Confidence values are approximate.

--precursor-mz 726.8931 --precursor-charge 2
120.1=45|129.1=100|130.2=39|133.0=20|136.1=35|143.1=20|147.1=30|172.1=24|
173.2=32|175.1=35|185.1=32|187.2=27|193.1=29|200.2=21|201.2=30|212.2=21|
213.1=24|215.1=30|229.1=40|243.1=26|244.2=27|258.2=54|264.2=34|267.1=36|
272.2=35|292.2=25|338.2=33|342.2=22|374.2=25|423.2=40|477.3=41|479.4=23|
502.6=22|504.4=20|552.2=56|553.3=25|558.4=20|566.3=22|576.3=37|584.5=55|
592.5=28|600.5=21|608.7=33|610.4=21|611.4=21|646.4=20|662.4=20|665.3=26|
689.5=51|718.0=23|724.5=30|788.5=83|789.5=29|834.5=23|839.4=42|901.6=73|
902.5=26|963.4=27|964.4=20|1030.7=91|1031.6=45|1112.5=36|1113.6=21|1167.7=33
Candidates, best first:
  (+57.02)-DIHEIVLVGGSTR (0.80)
  DIH(+57.02)EIVLVGGSTR (0.05)
  another sequence or form (0.15)
The site of the modification is ambiguous.
From protein: Uncharacterized protein (A0A913YB00) | Organism: Exaiptasia diaphana
Assigned peaks for the leading candidate: 173.2: b1 | 175.1: y1 | 258.2: a2 | 423.2: b3 | 477.3: y5 | 552.2: b4 | 553.3: b4 isotope | 558.4: y6-H2O | 576.3: y6 | 584.5: y11++ | 665.3: b5 | 689.5: y7 | 718.0: precursor-H2O++ | 788.5: y8 | 789.5: y8 isotope | 901.6: y9 | 902.5: y9 isotope | 1030.7: y10 | 1031.6: y10 isotope | 1167.7: y11

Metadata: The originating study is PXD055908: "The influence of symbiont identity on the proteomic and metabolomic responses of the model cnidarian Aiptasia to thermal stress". organism=Exaiptasia diaphana. Recorded for this sample: material: host tissue fraction (symbionts removed). Cleavage enzyme: trypsin. Fragment spectra were generated by HCD and measured on Orbitrap Fusion Lumos. Low-resolution MS/MS; allow 0.5 m/z on fragment masses.